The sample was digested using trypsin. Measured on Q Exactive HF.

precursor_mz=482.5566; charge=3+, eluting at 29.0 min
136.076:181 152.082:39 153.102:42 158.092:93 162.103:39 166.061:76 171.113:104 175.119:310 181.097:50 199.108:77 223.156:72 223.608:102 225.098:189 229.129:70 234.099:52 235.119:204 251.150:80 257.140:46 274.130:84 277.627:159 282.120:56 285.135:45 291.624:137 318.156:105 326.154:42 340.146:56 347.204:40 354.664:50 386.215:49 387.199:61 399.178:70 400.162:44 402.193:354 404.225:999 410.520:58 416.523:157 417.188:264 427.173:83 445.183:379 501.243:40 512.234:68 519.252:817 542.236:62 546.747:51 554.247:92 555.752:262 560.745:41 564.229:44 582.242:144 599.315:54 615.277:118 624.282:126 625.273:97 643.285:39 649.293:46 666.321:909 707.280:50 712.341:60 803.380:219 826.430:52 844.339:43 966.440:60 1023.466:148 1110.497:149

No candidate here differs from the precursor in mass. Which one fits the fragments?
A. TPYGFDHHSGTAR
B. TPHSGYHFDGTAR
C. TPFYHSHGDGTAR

Select B (TPHSGYHFDGTAR). Number of matched b and y ions: 5 for A, 15 for B and 6 for C.

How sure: firm
Peak annotations:
| m/z | ion |
|---|---|
| 404.225 | y4 |
| 666.321 | y6 |
| 519.252 | y5 |
| 445.183 | internal HSGY |
| 402.193 | y7++ |
| 175.119 | y1 |
| 555.752 | y10++ |
| 803.380 | y7 |
| 235.119 | internal PH |
| 225.098 | internal HS |
| 136.076 | imm Y |
| 416.523 | y11+++ |
| 1110.497 | y10 |
| 1023.466 | y9 |
| 624.282 | y11++ |
| 615.277 | y11-H2O++ |
| 318.156 | b3-H2O |
| 171.113 | a2 |
| 625.273 | b6-H2O |
| 158.092 | y1-NH3 |
| 199.108 | b2 |
| 229.129 | y2-NH3 |
| 512.234 | y9++ |
| 542.236 | internal PHSGY |
| 387.199 | y4-NH3 |
| 966.440 | y8 |
| 282.120 | internal HSG |
| 546.747 | y10-H2O++ |
| 181.097 | b2-H2O |
| 386.215 | y4-H2O |
| 257.140 | internal HF-CO |
| 649.293 | y6-NH3 |
| 285.135 | internal HF |
| 400.162 | internal HFD |
| 347.204 | y3 |
| 501.243 | y5-H2O |
| 643.285 | b6 |